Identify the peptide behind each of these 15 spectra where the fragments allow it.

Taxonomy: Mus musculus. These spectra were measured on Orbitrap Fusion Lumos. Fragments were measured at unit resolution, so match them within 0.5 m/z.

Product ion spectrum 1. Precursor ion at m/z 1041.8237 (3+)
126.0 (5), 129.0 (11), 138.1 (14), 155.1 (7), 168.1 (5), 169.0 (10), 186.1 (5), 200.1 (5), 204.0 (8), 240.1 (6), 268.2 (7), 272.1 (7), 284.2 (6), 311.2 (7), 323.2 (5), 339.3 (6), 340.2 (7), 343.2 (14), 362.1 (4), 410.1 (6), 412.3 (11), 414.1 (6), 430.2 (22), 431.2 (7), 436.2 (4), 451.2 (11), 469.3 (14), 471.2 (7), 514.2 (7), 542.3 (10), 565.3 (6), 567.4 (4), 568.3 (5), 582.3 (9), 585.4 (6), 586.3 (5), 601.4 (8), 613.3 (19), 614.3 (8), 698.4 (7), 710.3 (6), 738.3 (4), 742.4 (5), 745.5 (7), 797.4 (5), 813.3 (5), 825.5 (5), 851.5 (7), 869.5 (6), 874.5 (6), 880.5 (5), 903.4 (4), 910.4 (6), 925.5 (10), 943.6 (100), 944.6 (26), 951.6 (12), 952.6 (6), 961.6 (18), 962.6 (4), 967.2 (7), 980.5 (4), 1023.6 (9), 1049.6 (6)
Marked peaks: no ion series assigned
Leading candidate: unknown
Precursor neutral mass: 3122.449 Da

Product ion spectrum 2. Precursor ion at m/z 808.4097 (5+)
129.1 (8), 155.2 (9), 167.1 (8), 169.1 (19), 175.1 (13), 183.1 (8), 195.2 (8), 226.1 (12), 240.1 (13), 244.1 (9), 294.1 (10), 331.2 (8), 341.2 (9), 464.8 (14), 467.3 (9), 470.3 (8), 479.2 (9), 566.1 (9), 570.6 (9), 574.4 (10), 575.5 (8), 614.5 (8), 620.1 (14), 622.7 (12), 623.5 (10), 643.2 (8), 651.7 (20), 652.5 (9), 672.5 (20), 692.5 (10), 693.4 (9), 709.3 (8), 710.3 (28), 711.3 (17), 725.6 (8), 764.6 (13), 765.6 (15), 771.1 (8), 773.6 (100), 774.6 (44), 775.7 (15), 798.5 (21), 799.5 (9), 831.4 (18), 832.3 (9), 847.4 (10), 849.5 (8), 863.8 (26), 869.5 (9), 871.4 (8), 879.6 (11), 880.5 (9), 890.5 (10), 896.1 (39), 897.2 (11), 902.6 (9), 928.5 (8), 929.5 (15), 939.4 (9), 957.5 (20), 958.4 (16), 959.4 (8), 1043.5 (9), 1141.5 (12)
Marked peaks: no ion series assigned
Leading candidate: not identified
Precursor neutral mass: 4037.012 Da

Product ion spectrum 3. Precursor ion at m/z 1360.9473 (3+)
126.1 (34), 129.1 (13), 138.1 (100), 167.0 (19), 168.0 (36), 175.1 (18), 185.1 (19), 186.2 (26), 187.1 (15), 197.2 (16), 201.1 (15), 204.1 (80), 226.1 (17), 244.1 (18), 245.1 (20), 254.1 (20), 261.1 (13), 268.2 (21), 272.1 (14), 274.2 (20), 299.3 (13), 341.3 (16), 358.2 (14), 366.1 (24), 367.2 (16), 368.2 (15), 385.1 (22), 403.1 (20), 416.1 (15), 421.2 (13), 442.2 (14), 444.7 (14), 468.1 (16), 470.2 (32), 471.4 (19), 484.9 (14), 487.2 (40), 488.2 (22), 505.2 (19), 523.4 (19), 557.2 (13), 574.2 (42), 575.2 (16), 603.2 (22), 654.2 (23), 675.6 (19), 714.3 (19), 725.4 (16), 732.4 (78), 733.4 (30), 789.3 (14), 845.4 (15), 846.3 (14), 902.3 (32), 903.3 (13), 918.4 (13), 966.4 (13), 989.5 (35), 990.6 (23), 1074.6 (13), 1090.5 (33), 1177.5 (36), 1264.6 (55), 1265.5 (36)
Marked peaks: no ion series assigned
Leading candidate: none found
Precursor neutral mass: 4079.820 Da

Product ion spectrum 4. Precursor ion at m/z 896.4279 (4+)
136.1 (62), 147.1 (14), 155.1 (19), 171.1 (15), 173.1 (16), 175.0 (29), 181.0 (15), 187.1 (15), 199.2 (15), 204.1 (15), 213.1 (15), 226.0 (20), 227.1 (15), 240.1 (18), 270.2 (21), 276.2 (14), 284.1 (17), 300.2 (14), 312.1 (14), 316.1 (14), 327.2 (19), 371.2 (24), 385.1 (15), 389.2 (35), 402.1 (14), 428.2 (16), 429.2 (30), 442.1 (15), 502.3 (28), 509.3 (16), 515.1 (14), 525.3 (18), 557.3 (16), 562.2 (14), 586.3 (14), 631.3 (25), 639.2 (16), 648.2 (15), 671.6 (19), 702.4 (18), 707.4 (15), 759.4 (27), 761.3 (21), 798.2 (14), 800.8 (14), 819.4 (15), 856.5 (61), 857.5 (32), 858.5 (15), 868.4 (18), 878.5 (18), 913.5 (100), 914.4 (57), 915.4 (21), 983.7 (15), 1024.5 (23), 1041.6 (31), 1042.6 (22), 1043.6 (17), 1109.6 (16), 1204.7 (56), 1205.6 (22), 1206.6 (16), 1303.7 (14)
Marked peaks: no ion series assigned
Leading candidate: unassigned
Precursor neutral mass: 3581.682 Da

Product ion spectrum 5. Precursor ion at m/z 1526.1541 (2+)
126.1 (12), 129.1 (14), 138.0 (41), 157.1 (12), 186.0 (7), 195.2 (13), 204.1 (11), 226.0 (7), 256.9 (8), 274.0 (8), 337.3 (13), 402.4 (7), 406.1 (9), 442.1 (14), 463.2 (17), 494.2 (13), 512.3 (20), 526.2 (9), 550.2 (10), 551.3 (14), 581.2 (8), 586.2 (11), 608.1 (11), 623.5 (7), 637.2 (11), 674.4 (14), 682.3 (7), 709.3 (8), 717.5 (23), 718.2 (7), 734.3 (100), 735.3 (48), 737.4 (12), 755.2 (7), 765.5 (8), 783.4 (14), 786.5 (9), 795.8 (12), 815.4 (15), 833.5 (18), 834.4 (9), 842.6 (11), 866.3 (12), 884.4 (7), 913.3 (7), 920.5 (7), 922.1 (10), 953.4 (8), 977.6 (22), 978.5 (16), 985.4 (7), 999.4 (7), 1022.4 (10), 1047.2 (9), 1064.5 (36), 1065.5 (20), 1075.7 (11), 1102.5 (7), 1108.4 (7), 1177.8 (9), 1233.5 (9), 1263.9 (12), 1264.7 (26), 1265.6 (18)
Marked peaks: no ion series assigned
Leading candidate: no reliable match
Precursor neutral mass: 3050.294 Da

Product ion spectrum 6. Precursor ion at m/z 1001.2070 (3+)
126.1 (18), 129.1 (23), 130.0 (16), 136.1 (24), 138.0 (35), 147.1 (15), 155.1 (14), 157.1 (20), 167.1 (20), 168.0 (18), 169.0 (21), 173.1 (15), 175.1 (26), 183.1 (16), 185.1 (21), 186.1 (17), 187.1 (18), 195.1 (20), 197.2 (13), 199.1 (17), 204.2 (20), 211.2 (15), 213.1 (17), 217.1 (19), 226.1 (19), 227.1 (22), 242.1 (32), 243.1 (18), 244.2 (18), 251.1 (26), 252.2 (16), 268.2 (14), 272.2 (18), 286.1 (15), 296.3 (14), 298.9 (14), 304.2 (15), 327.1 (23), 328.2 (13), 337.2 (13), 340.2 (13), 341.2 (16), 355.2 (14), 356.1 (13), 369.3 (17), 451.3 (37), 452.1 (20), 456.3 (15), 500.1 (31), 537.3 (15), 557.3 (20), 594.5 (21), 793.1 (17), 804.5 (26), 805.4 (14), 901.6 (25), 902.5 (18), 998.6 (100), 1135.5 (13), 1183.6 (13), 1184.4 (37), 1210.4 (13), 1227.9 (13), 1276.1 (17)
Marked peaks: no ion series assigned
Leading candidate: not identified
Precursor neutral mass: 3000.599 Da

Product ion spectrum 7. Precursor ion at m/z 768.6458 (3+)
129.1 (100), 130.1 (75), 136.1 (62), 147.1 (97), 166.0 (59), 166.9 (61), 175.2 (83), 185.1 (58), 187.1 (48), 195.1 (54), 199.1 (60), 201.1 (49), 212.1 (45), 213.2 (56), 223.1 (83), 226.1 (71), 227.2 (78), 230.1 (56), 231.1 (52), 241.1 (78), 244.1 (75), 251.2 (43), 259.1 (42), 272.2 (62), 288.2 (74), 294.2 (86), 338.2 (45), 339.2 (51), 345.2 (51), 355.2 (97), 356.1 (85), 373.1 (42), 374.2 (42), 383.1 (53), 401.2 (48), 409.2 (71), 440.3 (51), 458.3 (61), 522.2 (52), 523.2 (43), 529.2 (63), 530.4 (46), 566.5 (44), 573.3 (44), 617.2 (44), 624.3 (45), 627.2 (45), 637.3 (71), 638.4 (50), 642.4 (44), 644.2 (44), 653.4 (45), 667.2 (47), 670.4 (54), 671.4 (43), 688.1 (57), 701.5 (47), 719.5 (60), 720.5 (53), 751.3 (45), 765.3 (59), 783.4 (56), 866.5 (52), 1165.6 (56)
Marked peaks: 129.1: y_1-18; 147.1: y_1; 259.1: b_2; 294.2: y_2; 345.2: a_3; 373.1: b_3; 409.2: y_3; 522.2: y_4; 637.3: y_5; 765.3: y_6; 866.5: y_7; 1165.6: y_10
Leading candidate: EENQTGPTTT[Phospho]PSDTQDLDM[Oxidation]K
Confidence: 60%
Also possible: EENQTGPT[Phospho]TTPSDTQDLDM[Oxidation]K 15%; EENQTGPTT[Phospho]TPSDTQDLDM[Oxidation]K 10%; EENQT[Phospho]GPTTTPSDTQDLDM[Oxidation]K 10%
The doubt is over which residue is modified.
Precursor neutral mass: 2302.916 Da

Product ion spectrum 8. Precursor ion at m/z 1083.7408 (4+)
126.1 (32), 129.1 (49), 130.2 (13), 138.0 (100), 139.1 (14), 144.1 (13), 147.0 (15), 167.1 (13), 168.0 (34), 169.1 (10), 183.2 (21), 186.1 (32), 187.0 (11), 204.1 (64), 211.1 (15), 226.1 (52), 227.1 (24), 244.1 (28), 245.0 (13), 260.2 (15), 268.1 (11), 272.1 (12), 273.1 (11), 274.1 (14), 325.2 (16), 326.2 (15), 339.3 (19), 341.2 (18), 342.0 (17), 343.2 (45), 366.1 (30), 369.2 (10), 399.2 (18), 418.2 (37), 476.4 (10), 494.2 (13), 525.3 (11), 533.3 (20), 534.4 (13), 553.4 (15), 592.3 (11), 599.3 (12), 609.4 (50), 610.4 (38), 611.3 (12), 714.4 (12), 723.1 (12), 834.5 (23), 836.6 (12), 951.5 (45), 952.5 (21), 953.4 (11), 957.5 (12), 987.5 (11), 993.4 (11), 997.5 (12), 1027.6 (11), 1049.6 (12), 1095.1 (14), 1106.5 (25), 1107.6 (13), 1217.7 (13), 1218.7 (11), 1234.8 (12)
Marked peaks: no ion series assigned
Leading candidate: no peptide assigned
Precursor neutral mass: 4330.934 Da

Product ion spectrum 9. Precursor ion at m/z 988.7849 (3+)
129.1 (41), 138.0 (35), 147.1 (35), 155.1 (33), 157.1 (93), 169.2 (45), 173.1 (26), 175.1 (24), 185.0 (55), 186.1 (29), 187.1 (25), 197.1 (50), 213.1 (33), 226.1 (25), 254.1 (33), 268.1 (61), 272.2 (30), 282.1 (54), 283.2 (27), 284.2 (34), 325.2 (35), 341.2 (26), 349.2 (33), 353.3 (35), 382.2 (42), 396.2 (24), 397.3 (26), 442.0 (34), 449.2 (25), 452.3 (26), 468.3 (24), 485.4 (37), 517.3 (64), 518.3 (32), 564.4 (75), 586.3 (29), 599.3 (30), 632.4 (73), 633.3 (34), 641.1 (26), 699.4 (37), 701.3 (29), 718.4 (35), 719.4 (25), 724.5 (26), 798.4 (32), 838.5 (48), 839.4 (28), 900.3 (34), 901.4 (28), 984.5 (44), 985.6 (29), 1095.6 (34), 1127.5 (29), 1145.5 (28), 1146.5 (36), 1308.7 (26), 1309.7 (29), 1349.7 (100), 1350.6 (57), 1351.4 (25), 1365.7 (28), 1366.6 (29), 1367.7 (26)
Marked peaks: no ion series assigned
Leading candidate: no reliable match
Precursor neutral mass: 2963.333 Da

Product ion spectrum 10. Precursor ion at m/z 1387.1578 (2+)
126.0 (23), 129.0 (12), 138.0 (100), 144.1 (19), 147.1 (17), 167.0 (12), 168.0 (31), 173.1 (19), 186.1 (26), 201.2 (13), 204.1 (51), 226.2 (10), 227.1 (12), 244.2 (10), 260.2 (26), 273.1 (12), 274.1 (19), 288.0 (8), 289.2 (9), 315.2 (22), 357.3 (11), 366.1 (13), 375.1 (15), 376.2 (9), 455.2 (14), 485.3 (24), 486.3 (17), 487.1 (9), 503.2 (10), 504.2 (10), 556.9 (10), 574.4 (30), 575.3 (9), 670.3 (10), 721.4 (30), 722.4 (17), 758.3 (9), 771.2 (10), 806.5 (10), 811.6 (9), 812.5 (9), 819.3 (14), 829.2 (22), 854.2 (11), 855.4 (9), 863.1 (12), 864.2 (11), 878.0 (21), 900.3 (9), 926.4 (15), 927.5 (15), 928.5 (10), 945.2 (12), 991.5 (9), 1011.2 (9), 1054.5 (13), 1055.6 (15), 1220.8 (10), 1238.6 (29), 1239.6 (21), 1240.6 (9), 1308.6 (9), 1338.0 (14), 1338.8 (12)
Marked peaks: no ion series assigned
Leading candidate: no reliable match
Precursor neutral mass: 2772.301 Da

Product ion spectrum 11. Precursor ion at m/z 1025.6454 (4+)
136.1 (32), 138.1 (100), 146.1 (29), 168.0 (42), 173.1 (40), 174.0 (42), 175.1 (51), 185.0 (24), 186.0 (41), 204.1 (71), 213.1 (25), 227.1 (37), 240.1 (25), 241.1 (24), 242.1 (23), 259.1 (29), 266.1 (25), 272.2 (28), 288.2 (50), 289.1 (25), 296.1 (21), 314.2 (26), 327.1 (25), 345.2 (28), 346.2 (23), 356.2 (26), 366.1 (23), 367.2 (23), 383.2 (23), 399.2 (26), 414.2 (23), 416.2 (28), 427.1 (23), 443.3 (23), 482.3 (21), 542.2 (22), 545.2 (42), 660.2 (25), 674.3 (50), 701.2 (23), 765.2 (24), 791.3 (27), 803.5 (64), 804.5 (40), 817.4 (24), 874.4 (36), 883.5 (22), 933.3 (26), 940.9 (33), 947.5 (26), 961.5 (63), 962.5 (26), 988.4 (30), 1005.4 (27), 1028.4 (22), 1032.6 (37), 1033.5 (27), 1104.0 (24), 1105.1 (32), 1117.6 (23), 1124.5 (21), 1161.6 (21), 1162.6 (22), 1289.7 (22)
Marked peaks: no ion series assigned
Leading candidate: not identified
Precursor neutral mass: 4098.552 Da

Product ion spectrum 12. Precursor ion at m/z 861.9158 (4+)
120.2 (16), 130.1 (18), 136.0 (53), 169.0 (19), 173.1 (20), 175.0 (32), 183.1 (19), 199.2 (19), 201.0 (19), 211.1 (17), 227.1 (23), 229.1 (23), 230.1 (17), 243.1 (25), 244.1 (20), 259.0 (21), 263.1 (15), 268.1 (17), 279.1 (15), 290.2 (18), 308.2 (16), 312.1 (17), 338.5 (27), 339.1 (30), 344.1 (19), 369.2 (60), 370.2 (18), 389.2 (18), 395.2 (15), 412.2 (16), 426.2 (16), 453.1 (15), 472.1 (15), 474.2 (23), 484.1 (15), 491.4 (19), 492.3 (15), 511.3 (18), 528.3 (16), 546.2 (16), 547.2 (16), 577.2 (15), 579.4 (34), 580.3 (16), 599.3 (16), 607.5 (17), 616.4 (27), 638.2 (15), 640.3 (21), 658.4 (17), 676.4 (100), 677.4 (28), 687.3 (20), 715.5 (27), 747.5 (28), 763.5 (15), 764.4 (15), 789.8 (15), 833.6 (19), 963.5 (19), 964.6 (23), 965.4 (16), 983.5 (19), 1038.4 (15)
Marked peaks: no ion series assigned
Leading candidate: no reliable match
Precursor neutral mass: 3443.634 Da

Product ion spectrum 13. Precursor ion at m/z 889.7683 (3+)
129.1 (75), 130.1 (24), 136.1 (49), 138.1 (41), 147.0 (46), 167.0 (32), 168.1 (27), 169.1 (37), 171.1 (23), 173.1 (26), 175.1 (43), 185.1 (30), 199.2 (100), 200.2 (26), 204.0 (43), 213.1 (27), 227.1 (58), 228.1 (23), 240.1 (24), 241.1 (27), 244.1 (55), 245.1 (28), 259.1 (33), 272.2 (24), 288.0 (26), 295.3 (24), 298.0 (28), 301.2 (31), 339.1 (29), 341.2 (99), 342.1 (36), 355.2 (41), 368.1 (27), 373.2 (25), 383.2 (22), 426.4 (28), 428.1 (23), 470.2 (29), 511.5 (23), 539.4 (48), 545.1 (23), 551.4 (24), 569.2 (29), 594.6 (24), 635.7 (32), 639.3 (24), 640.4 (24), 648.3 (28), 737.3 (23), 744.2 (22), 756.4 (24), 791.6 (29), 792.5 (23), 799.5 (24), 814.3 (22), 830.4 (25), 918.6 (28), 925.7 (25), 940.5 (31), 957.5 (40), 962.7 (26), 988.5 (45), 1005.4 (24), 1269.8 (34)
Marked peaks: no ion series assigned
Leading candidate: unknown
Precursor neutral mass: 2666.283 Da

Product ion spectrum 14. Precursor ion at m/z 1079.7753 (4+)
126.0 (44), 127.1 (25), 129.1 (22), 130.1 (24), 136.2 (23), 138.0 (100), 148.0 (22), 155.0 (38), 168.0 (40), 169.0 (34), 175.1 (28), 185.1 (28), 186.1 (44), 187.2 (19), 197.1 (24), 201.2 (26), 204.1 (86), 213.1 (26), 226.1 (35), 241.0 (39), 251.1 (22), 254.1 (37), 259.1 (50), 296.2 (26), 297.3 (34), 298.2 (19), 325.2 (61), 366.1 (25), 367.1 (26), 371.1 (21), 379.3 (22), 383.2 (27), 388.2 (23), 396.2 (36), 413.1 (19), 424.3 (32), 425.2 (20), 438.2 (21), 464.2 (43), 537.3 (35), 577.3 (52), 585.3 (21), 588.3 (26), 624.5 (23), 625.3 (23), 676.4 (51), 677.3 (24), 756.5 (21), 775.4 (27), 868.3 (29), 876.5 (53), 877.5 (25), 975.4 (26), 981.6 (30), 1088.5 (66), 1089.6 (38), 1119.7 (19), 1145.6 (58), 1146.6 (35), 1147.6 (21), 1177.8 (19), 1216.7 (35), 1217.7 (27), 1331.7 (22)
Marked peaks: no ion series assigned
Leading candidate: unassigned
Precursor neutral mass: 4315.072 Da

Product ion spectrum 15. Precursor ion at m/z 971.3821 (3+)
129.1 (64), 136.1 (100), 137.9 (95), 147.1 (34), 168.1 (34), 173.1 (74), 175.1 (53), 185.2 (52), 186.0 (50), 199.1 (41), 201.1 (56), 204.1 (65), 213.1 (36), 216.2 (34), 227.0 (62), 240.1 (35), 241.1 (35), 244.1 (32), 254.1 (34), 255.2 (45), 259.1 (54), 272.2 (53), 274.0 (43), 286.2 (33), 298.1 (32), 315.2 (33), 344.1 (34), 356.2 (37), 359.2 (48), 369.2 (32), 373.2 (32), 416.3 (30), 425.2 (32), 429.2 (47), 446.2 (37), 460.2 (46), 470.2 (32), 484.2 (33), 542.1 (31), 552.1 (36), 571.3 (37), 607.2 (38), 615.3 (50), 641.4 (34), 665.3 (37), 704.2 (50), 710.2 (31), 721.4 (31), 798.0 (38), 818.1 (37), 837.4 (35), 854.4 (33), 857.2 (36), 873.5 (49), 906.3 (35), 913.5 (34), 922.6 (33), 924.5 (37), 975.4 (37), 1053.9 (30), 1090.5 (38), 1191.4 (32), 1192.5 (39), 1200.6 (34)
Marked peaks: no ion series assigned
Leading candidate: not identified
Precursor neutral mass: 2911.124 Da